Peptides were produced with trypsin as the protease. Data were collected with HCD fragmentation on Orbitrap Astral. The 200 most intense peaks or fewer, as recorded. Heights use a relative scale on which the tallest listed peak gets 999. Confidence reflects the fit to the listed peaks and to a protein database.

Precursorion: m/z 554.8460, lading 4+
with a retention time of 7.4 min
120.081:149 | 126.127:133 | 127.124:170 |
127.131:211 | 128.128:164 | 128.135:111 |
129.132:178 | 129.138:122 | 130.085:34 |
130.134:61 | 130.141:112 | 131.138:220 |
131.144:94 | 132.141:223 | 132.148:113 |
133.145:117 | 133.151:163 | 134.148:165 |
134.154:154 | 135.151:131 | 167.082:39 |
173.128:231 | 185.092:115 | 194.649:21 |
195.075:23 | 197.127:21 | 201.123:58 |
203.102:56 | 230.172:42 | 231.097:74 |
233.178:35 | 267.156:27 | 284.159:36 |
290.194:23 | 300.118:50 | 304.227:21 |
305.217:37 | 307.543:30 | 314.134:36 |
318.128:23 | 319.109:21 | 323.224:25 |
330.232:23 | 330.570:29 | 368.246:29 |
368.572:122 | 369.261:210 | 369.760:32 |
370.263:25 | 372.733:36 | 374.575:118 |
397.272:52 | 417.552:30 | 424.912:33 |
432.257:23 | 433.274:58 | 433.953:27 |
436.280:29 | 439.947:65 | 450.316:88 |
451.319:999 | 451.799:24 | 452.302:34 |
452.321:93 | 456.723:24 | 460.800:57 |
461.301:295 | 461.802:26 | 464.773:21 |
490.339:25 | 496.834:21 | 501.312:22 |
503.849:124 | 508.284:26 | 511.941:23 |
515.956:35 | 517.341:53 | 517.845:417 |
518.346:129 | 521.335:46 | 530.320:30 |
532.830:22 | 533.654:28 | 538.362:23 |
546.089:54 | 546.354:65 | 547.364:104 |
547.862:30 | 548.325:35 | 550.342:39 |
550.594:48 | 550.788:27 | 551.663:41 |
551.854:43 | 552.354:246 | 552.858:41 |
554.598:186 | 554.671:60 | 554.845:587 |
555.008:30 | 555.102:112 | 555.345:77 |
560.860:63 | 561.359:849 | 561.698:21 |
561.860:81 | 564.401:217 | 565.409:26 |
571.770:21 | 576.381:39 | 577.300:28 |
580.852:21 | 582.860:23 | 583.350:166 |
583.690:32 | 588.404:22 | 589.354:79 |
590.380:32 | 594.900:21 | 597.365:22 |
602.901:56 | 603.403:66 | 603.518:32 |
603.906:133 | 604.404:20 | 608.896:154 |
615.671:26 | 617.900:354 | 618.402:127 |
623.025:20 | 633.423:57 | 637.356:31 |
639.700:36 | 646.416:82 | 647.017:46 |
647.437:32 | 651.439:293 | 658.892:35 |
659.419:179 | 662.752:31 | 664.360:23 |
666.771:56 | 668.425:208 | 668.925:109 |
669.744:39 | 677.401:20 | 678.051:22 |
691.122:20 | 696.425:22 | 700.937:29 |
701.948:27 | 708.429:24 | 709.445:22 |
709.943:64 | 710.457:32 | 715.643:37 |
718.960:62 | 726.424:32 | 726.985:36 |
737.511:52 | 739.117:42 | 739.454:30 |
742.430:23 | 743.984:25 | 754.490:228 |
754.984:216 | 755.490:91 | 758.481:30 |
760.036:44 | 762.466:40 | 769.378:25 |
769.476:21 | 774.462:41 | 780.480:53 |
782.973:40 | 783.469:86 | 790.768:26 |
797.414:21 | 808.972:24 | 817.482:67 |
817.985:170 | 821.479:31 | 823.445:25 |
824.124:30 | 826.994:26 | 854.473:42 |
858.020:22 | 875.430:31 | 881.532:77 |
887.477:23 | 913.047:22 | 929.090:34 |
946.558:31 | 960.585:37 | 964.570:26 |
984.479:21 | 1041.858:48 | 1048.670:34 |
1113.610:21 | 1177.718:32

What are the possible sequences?
[+304.2071]-K[+304.2071]PSISITTESLK[+304.2071]
Confidence: secure

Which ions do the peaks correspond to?
451.32 y(1); 564.40 y(2); 651.44 y(3); 780.48 y(4); 881.53 y(5); 548.33 y(7)++; 737.51 b(1); 369.26 b(1)++; 461.30 b(3)++; 517.85 b(4)++; 561.36 b(5)++; 617.90 b(6)++; 668.43 b(7)++; 718.96 b(8)++; 783.47 b(9)++; 826.99 b(10)++; 633.42 y(3)-H2O; 762.47 y(4)-H2O; 432.26 y(5)-H2O++; 964.57 y(6)-H2O; 452.30 b(3)-H2O++; 552.35 b(5)-H2O++; 608.90 b(6)-H2O++; 659.42 b(7)-H2O++; 709.94 b(8)-H2O++; 774.46 b(9)-H2O++; 817.99 b(10)-H2O++; 550.34 precursor-H2O++++; 550.59 precursor-NH3++++; 554.85 precursor++++; 739.45 precursor+++; 167.08 internal PS-H2O; 173.13 internal SI-CO; 185.09 internal PS; 201.12 internal SI; 203.10 internal TT; 231.10 internal TE; 300.12 internal TES-H2O; 318.13 internal TES; 126.13 reporter ion; 127.12 reporter ion; 127.13 reporter ion; 128.13 reporter ion; 128.14 reporter ion; 129.13 reporter ion; 129.14 reporter ion; 130.13 reporter ion; 130.14 reporter ion; 131.14 reporter ion; 131.14 reporter ion; 132.14 reporter ion; 132.15 reporter ion; 133.15 reporter ion; 133.15 reporter ion; 134.15 reporter ion; 134.15 reporter ion; 135.15 reporter ion; 369.76 b(1)++ 13C; 370.26 b(1)++ 13C2; 452.32 y(1) 13C; 461.80 b(3)++ 13C; 518.35 b(4)++ 13C; 552.86 b(5)-H2O++ 13C; 561.86 b(5)++ 13C; 565.41 y(2) 13C; 618.40 b(6)++ 13C; 668.93 b(7)++ 13C

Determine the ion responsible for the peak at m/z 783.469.
m/z 783.469 is due to b(9)++, that is, the first 9 residues (KPSISITTE), charge 2+.

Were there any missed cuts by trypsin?
Zero missed sites.